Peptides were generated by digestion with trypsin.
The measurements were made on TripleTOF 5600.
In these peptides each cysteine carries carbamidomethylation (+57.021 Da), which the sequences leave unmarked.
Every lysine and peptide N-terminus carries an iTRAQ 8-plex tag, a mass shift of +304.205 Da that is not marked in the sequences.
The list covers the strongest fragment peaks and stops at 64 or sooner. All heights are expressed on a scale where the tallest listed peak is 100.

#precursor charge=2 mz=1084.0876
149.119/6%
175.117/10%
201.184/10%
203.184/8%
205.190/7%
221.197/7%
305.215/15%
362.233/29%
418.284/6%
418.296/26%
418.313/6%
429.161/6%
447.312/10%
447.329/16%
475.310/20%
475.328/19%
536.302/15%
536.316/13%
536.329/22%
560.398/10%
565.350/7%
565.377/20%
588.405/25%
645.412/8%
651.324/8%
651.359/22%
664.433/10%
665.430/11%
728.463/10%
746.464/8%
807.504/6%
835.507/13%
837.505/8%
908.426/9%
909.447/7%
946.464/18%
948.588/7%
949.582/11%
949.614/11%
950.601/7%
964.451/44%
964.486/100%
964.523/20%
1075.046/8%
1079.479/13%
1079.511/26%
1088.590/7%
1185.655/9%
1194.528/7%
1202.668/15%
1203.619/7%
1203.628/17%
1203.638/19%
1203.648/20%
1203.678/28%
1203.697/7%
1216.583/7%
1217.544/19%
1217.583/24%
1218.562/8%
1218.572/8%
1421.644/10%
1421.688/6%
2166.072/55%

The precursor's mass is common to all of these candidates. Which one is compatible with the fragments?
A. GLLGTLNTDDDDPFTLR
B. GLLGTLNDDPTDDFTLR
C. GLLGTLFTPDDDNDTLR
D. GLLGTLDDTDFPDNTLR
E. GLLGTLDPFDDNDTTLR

B, that is, GLLGTLNDDPTDDFTLR. Counting the matched b and y ions gives 9 for A, 12 for B, 7 for C, 7 for D and 7 for E.

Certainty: 90%
Annotation: 175.117 -> y(1); 362.233 -> b(1); 429.161 -> internal-DDPT; 447.329 -> a(2); 475.310 -> b(2); 536.316 -> y(4); 560.398 -> a(3); 588.405 -> b(3); 645.412 -> b(4); 728.463 -> b(5)-18; 746.464 -> b(5); 946.464 -> y(8)-18; 964.486 -> y(8); 1075.046 -> precursor-18^2; 1079.511 -> y(9); 1185.655 -> b(9)-18; 1194.528 -> y(10); 1203.648 -> b(9); 1421.644 -> y(12)